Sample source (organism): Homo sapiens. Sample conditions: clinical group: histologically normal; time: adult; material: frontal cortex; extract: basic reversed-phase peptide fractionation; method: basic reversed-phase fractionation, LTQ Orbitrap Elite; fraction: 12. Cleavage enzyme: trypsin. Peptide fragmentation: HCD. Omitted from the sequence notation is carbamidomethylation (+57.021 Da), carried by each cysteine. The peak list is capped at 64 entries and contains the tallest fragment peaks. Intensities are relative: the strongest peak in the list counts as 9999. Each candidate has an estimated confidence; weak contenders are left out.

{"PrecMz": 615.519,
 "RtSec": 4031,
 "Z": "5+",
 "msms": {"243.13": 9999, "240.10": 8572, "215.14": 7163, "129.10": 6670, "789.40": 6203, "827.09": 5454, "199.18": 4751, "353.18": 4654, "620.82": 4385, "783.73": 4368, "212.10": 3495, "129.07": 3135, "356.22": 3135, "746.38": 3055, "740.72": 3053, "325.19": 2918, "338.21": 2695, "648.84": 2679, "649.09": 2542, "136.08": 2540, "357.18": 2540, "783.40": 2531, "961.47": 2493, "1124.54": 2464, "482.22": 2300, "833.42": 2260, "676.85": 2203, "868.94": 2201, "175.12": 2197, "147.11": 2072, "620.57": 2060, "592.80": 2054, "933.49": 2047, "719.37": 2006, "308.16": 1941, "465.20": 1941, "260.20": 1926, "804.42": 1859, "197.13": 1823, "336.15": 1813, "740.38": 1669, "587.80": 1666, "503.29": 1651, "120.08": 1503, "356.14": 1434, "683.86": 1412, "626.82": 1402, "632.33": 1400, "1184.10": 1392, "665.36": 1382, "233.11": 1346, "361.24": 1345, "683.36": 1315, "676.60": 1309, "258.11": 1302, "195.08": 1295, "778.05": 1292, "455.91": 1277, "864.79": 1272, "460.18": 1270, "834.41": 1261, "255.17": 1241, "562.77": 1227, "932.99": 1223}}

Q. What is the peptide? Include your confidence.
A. (pyro)-QQLELLEEDKKELELKYQNSEEKAR
Confidence in the match: almost certain

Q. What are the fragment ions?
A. 136.08 [Y immonium]; 175.12 [y(1)]; 212.10 [a(2)]; 215.14 [int. LE-CO]; 240.10 [b(2)]; 243.13 [int. LE]; 308.16 [y(5)-NH3++]; 325.19 [a(3)]; 336.15 [b(3)-NH3]; 338.21 [int. LEL-H2O]; 353.18 [b(3)]; 356.22 [int. LEL]; 455.91 [y(11)+++]; 465.20 [b(4)-NH3]; 482.22 [b(4)]; 503.29 [y(4)]; 562.77 [y(9)++]; 626.82 [y(10)++]; 632.33 [y(5)]; 683.36 [y(11)++]; 683.86 [y(11)++ isotope]; 719.37 [y(6)]; 746.38 [y(18)+++]; 789.40 [y(19)+++]; 804.42 [y(13)++]; 827.09 [y(20)+++]; 833.42 [y(7)]; 864.79 [y(21)+++]; 868.94 [y(14)++]; 932.99 [y(15)++]; 933.49 [y(15)++ isotope]; 961.47 [y(8)]; 1124.54 [y(9)]